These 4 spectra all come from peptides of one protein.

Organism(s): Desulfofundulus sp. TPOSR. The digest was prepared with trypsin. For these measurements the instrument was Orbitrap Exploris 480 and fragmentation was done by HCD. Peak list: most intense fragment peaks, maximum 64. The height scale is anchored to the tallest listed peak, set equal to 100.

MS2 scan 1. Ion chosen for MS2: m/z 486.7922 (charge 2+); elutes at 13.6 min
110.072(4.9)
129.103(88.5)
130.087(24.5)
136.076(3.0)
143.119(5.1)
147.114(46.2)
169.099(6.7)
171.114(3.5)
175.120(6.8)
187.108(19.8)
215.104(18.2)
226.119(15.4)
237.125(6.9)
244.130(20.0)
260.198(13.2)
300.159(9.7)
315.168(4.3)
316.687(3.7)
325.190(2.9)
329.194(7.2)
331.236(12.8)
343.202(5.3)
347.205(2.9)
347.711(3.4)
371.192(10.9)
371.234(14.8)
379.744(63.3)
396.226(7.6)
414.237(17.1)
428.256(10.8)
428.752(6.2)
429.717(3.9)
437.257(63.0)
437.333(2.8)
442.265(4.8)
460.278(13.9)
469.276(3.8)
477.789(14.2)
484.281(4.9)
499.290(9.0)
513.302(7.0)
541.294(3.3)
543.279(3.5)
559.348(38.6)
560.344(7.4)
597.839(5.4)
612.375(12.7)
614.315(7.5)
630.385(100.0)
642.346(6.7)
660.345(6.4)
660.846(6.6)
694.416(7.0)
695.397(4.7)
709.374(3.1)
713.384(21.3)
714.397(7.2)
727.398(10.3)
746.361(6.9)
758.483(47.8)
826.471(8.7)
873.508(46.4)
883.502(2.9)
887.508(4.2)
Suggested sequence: VDKAVEAIK
Confidence: 99%
Peak annotations:
129.10  y1-H2O
130.09  y1-NH3
143.12  AV-CO internal
147.11  y1
171.11  AV internal
187.11  a2
215.10  b2
244.13  DK internal
260.20  y2
300.16  AVE internal
315.17  DKA internal
325.19  b3-H2O
331.24  y3
343.20  b3
371.19  AVEA internal
371.23  y7-NH3(2+)
379.74  y7(2+)
396.23  b4-H2O
414.24  b4
428.26  y8-H2O(2+)
437.26  y8(2+)
442.27  y4-H2O
460.28  y4
477.79  parent-H2O(2+)
513.30  b5
559.35  y5
612.38  y6-H2O
630.39  y6
642.35  b6
713.38  b7
758.48  y7
826.47  b8
873.51  y8

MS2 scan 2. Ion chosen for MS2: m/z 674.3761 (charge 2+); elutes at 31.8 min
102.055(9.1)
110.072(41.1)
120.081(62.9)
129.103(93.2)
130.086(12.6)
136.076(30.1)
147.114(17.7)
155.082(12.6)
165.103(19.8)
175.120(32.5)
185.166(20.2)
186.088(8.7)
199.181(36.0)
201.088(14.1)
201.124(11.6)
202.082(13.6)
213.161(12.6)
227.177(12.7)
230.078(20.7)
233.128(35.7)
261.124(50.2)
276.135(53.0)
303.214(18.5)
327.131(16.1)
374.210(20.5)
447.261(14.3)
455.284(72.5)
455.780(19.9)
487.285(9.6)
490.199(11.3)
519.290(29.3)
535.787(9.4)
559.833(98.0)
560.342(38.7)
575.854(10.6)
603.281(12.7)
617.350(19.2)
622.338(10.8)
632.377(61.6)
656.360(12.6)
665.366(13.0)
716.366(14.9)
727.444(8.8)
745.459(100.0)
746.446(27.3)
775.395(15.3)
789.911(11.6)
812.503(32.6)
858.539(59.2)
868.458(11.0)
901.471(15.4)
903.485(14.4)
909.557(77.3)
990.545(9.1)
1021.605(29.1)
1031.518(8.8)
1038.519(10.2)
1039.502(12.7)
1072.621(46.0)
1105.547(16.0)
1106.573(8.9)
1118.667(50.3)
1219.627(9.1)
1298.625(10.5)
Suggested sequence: NDPYILITDRK
Confidence: 90%
Peak annotations:
129.10  y1-H2O
130.09  y1-NH3
136.08  immonium Y
147.11  y1
202.08  a2
230.08  b2
303.21  y2
327.13  b3
374.21  PYI internal
490.20  b4
519.29  y4
559.83  y9(2+)
603.28  b5
617.35  y10(2+)
632.38  y5
665.37  parent-H2O(2+)
716.37  b6
727.44  y6-H2O
745.46  y6
858.54  y7
1021.61  y8
1118.67  y9

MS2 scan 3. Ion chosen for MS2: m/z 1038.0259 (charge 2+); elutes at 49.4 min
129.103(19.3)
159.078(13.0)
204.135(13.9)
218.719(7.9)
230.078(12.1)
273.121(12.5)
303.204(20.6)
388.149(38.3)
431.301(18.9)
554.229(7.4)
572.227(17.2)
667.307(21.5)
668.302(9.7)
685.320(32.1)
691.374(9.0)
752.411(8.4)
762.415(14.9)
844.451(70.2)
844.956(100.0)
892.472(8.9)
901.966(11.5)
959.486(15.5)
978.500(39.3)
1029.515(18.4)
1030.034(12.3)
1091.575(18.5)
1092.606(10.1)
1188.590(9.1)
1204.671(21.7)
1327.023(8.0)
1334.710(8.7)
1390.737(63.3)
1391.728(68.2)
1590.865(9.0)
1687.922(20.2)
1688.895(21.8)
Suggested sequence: SANDPSIGELISEAMEKVGK
Confidence: 99%
Peak annotations:
129.10  y1-H2O
159.08  b2
204.14  y2
230.08  ND internal
273.12  b3
303.20  y3
388.15  b4
431.30  y4
554.23  b6-H2O
572.23  b6
667.31  b7-H2O
668.30  b7-NH3
685.32  b7
691.37  y6
752.41  y14(2+)
762.42  y7
844.45  y16(2+)
844.96  y16(2+) M+1
901.97  y17(2+)
978.50  y9
1029.52  parent-NH3(2+)
1091.58  y10
1204.67  y11
1390.74  y13
1590.87  y15
1687.92  y16

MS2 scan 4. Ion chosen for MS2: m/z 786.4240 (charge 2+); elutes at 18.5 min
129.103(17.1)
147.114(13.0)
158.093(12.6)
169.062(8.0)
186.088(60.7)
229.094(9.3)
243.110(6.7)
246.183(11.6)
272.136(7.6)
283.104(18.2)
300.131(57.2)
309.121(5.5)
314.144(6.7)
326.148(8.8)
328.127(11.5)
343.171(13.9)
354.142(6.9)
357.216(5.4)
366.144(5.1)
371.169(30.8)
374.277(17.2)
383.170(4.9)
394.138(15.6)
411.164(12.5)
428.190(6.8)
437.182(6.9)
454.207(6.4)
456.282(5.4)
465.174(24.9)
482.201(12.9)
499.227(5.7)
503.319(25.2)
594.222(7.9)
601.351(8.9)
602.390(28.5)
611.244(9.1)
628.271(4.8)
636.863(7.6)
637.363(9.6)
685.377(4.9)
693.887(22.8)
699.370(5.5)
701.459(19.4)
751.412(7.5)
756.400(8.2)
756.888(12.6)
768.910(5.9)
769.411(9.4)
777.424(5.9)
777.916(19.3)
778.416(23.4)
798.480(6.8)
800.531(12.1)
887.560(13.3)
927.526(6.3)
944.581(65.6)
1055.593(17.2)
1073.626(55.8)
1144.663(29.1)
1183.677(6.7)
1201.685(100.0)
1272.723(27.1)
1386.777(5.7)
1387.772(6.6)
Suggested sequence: ANNAGAEGSVVVEKVK
Confidence: 99%
Peak annotations:
129.10  y1-H2O
147.11  y1
158.09  a2
169.06  b2-NH3
186.09  b2
229.09  NN internal
243.11  NAG internal
246.18  y2
272.14  a3
283.10  b3-NH3
300.13  b3
314.14  NAGA internal
343.17  a4
354.14  b4-NH3
357.22  VEK internal
371.17  b4
374.28  y3
411.16  b5-NH3
428.19  b5
456.28  VVEK internal
482.20  b6-NH3
499.23  b6
503.32  y4
601.35  y12(2+)
602.39  y5
611.24  b7-NH3
628.27  b7
636.86  y13(2+)
637.36  y13(2+) M+1
685.38  y14-NH3(2+)
693.89  y14(2+)
701.46  y6
777.42  parent-H2O(2+)
777.92  parent-NH3(2+)
778.42  parent-NH3(2+) M+1
800.53  y7
887.56  y8
944.58  y9
1073.63  y10
1144.66  y11
1183.68  y12-H2O
1201.69  y12
1272.72  y13
1386.78  y14
1387.77  y14 M+1

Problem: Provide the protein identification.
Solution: Chaperonin GroEL (groEL, A0A1M6E6S5, Desulfofundulus thermosubterraneus).

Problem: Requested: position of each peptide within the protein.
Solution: VDKAVEAIK (124-132), SANDPSIGELISEAMEKVGK (151-170), NDPYILITDRK (215-225), ANNAGAEGSVVVEKVK (454-469).

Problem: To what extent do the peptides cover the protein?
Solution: 56 of 539 residues (10%).